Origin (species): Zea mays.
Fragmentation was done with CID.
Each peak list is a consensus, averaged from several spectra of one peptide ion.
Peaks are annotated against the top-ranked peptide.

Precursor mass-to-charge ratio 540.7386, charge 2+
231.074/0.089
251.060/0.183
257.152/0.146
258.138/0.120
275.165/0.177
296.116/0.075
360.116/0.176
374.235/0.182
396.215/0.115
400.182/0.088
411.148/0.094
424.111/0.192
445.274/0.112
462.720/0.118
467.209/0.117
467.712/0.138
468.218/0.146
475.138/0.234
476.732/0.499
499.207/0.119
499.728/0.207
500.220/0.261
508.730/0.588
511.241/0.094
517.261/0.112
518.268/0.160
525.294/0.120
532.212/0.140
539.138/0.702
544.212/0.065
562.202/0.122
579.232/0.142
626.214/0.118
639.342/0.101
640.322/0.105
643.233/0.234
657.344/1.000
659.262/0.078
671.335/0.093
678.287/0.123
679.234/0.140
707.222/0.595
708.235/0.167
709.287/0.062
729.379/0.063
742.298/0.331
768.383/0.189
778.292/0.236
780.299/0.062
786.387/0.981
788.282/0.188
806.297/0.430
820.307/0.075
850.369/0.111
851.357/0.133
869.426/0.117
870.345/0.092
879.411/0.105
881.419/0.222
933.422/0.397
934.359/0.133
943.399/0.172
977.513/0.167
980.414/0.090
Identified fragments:
275.17	y2 +QK
374.24	y3 +V
445.27	y4 +A
657.34	y6 +DP
786.39	y7 +E
933.42	y8 +M(ox)
467.21	y8++
424.11	b3 +M(ox)M(ox)E
539.14	b4 +D
707.22	b6 +PA
806.30	b7 +V
934.36	b8 +Q
257.15	y2-H2O
258.14	y2-NH3
525.29	y5-NH3
639.34	y6-H2O
640.32	y6-NH3
768.38	y7-H2O
869.43	y8-CH4SO
231.07	b2-CH4SO
360.12	b3-CH4SO
475.14	b4-CH4SO
643.23	b6-CH4SO
742.30	b7-CH4SO
788.28	b7-H2O
870.35	b8-CH4SO
679.23	a6
778.29	a7
508.73	precursor-CH4SO++
532.21	precursor-NH3++
396.22	internal PAVQ
467.71	y8++ isotope
468.22	y8++ 2nd isotope
708.24	b6 isotope
Top hit: M(ox)M(ox)EDPAVQK
ID confidence: 99%
Modifications: oxidation on M1 and oxidation on M2; Calculated mass: 1079.4627 Da; Backbone bonds with an ion: 8 of 8; Stretches of unproven order: none